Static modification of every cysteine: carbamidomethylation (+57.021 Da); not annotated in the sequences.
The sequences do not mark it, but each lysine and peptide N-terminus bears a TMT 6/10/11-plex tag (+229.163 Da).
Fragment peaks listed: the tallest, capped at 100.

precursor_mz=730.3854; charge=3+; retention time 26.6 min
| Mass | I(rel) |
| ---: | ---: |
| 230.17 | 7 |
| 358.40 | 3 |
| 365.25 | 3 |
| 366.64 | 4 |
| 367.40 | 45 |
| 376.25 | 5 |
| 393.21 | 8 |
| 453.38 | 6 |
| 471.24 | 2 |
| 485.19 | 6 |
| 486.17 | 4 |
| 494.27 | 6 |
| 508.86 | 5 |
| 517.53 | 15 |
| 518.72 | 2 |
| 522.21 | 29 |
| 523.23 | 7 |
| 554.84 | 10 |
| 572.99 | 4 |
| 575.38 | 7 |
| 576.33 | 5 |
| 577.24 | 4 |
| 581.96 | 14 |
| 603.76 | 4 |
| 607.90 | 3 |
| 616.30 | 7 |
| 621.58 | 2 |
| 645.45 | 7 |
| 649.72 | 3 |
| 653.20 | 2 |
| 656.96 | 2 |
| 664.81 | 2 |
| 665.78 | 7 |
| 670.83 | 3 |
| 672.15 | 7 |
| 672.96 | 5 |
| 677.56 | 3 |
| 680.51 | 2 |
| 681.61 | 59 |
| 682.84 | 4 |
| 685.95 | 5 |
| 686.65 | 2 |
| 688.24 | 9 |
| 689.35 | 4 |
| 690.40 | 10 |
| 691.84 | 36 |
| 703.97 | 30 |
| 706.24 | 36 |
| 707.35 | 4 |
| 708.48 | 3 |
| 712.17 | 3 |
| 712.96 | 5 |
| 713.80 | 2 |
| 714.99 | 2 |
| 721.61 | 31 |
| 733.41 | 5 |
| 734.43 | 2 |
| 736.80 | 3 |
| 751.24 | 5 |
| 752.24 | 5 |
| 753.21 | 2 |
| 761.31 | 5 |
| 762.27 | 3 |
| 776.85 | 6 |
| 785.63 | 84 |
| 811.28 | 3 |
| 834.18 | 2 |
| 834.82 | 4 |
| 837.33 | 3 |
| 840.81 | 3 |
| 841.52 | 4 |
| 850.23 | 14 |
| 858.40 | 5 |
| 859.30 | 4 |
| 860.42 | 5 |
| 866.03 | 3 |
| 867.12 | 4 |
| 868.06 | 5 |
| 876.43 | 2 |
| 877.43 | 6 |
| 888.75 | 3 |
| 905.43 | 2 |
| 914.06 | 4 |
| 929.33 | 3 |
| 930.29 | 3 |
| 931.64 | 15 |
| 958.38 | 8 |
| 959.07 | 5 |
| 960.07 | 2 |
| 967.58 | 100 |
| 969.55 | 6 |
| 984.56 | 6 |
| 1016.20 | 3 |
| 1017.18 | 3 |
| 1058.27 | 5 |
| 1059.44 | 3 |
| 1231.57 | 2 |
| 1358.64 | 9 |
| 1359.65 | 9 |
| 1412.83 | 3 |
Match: YEPAAVS(ph)EQGDKK (99%)
Modifications: phosphorylation on S7
Monoisotopic mass: 2188.1386 Da
Mass error: -1.9 ppm
Explained intensity: 31%
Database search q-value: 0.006
Precursor neutral mass: 2188.134 Da
Fragment ions: 376.25 = y1; 367.40 = y2++; 905.43 = y4; 517.53 = y5++; 581.96 = y6++; 393.21 = b1; 522.21 = b2; 690.40 = b4; 761.31 = b5; 860.42 = b6; 850.23 = y12-H3PO4++; 1358.64 = b11-H3PO4; 858.40 = b12-H3PO4++; 365.25 = a1; 494.27 = a2; 785.63 = y11-H3PO4++ or y10++; 523.23 = b2 isotope; 762.27 = b5 isotope; 1359.65 = b11-H3PO4 isotope

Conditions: The specimen is from Homo sapiens. Nuclear/cytosolic fractionation; LysC/trypsin digestion, TMT labelling and pooling, Fe-NTA phosphopeptide enrichment, high-pH reversed-phase fractionation (6 fractions); nanoLC on Accucore150 C18, Orbitrap Fusion Lumos, SPS-MS3 TMT. Conditions of this sample: strain: HEK293T; material: cells; extract: phosphopeptide enrichment (Fe-NTA); fraction: 5. The digest was prepared with trypsin. Which instrument and fragmentation? Orbitrap Fusion Lumos and CID. Fragment tolerance: 0.5 m/z.